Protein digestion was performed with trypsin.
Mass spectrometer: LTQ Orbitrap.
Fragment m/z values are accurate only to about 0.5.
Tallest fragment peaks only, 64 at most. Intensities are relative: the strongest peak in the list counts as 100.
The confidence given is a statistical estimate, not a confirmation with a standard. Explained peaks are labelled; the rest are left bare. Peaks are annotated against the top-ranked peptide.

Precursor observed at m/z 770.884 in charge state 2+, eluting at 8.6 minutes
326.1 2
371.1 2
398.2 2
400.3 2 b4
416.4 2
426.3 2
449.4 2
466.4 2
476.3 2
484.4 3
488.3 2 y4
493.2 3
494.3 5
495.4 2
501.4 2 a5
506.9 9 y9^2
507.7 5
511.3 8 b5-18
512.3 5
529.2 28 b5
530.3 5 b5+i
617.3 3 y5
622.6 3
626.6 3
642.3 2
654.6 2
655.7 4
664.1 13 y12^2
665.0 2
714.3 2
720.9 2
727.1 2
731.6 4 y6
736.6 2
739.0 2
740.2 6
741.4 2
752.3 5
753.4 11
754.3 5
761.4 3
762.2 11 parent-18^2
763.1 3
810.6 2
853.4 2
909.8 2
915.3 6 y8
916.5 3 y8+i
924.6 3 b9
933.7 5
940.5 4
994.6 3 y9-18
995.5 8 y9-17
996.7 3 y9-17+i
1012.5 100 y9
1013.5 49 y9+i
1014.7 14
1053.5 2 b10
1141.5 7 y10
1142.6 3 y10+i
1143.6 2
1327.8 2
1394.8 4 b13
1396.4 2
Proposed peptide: LTGQEPPSNENNLK
Match probability: 99%
Intensity explained: 68%
Bonds covered: 8 of 13
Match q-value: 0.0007
Order taken from the database: L1-T2, G3-Q4, P7-S8, N11-L13